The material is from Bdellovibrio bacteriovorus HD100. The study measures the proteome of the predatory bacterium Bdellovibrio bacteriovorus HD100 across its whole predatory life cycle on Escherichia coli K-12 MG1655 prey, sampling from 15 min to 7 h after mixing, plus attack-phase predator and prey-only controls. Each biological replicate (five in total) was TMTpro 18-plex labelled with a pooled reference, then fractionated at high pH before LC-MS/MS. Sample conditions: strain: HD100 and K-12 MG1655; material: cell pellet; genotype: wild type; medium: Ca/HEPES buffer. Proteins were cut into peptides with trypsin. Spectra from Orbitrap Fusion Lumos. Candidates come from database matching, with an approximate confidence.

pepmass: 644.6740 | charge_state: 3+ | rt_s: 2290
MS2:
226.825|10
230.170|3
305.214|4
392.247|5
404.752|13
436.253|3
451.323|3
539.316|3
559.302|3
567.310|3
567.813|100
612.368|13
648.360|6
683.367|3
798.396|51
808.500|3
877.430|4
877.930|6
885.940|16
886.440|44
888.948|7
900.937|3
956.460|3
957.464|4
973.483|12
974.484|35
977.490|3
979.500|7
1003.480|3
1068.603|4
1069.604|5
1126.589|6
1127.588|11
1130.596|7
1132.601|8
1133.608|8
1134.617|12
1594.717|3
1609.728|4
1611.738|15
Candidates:
1) [TMTpro]-SFSGDPNDK[TMTpro]NSR - 90%
Formula: C69[13C]14H132N20[15N]4O28
Theoretical neutral mass: 1930.9994 Da
Mass error: +0.4 ppm
Explained intensity: 44%
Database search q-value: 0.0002
Protein: Serine protease/subtilase (Bd1283, Q6MNH2)
Order taken from the database: S3-G4, P6-D8, K9-R12
Identified fragments: {"808.50": "y4+", "404.75": "y4++", "1134.62": "y7+", "567.81": "y7++", "392.25": "b1+", "539.32": "b2+", "683.37": "b4+", "798.40": "b5+", "559.30": "y7-NH3++", "877.43": "b6-H2O+", "305.21": "cleaved tag"}